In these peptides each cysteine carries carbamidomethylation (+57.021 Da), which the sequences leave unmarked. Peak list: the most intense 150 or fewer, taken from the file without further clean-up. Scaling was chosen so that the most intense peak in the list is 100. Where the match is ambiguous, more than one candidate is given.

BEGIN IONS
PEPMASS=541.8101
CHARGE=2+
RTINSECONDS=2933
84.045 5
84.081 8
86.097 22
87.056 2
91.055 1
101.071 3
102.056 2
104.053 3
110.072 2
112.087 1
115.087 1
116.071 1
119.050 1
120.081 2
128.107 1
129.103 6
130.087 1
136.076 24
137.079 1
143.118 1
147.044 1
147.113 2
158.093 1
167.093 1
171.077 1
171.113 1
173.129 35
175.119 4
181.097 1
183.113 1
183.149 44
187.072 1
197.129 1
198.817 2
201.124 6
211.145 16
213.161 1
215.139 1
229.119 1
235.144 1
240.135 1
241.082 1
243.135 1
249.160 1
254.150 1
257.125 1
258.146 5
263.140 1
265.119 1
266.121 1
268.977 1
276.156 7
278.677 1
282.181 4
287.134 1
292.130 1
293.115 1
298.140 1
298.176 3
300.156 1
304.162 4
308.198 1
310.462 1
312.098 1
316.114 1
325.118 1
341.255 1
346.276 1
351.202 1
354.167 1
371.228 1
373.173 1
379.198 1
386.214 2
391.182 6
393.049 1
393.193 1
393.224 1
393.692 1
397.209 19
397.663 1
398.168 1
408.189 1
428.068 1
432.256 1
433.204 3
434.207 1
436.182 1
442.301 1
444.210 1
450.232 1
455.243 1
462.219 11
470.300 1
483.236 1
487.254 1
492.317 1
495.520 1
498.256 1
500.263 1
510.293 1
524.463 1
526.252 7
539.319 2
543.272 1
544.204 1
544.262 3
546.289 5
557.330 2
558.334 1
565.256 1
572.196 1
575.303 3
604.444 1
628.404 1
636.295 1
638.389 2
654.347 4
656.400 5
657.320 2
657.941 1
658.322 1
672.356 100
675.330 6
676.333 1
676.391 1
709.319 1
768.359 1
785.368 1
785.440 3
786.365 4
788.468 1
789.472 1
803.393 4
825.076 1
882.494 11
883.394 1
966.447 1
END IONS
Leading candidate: SLPIPLADEK
Probability correct: 99%
Chemical formula: C49H83N11O16
Precursor error: +3.4 ppm
Precursor neutral mass: 1081.606 Da
Identified fragments: 84.045 = E-H2O immonium | 84.081 = K-NH3 immonium | 86.097 = L/I immonium | 102.056 = E immonium | 129.103 = y1-H2O+ | 130.087 = y1-NH3+ | 147.113 = y1+ | 173.129 = a2+ | 183.113 = b2-H2O+ | 183.149 = internal-LP-CO | 187.072 = internal-AD | 201.124 = b2+ | 211.145 = internal-LP | 258.146 = y2-H2O+ | 276.156 = y2+ | 282.181 = internal-PLA | 298.176 = b3+ | 300.156 = internal-LAD | 308.198 = internal-PIP | 316.114 = internal-ADE | 373.173 = y3-H2O+ | 391.182 = y3+ | 393.224 = y7++ | 397.209 = internal-PLAD | 444.210 = y4-H2O+ | 462.219 = y4+ | 492.317 = internal-PIPLA | 526.252 = internal-PLADE | 575.303 = y5+ | 654.347 = y6-H2O+ | 672.356 = y6+ | 785.440 = y7+ | 882.494 = y8+
Probable second peptide in the scan: KLVESVYQELEER, 3+, precursor 541.29. Ions: 175.119 = y1+ | 304.162 = y2+ | 341.255 = b3+ | 433.204 = y3+ | 470.300 = b4+ | 546.289 = y4+ | 557.330 = b5+ | 656.400 = b6+ | 675.330 = y5+ | 803.393 = y6+ | 966.447 = y7+

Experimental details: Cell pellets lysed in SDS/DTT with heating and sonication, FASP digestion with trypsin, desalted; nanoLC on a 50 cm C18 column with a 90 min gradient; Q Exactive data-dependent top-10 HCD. Sample conditions: organism: Treponema phagedenis; material: cell pellet. Proteins were digested with trypsin. Instrument for these spectra: Q Exactive.